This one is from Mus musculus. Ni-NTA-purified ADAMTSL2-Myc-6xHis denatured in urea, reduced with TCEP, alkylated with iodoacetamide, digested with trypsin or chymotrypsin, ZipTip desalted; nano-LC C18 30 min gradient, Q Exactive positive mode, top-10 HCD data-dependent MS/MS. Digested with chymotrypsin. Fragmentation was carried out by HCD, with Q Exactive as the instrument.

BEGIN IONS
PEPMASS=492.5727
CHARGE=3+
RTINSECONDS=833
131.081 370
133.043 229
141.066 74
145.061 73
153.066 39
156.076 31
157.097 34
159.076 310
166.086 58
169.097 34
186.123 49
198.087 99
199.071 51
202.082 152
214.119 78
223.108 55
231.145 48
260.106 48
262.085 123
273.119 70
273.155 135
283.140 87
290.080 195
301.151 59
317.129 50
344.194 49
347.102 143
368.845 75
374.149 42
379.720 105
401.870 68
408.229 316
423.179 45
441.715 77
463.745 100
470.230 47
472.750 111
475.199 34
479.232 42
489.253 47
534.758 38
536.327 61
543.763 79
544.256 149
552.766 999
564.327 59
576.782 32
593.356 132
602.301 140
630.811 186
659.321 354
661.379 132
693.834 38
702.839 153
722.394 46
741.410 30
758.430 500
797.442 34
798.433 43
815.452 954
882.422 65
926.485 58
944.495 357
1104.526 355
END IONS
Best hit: ASGGVC[Carbamidomethyl]EGPPRGKGF
Estimated confidence: 99%
Mass error: -1.6 ppm; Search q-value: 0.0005; Protein: ADAMTS-like protein 2 (Adamtsl2, Q7TSK7); Position in protein: 417-431; Protein's organism: Mus musculus; Specificity: one end was not made by the enzyme; Residues the ladder does not order: R11-K13
Assigned peaks:
166.086,y1
223.108,y2
564.327,y5
661.379,y6
758.430,y7
379.720,y7(2+)
815.452,y8
944.495,y9
472.750,y9(2+)
1104.526,y10
552.766,y10(2+)
602.301,y11(2+)
630.811,y12(2+)
659.321,y13(2+)
702.839,y14(2+)
159.076,b2
273.119,b4
741.410,y7-NH3
798.433,y8-NH3
926.485,y9-H2O
463.745,y9-H2O(2+)
543.763,y10-H2O(2+)
544.256,y10-NH3(2+)
693.834,y14-H2O(2+)
141.066,b2-H2O
198.087,b3-H2O
131.081,a2
145.061,internal SG
157.097,internal GV
186.123,internal GK
202.082,internal SGG
214.119,internal GGV
260.106,internal VC[Carbamidomethyl]
262.085,internal C[Carbamidomethyl]E-CO
290.080,internal C[Carbamidomethyl]E
301.151,internal SGGV
317.129,internal GVC[Carbamidomethyl]
347.102,internal C[Carbamidomethyl]EG
374.149,internal GGVC[Carbamidomethyl]
536.327,internal PPRGK
593.356,internal PPRGKG
133.043,imm. C(cam)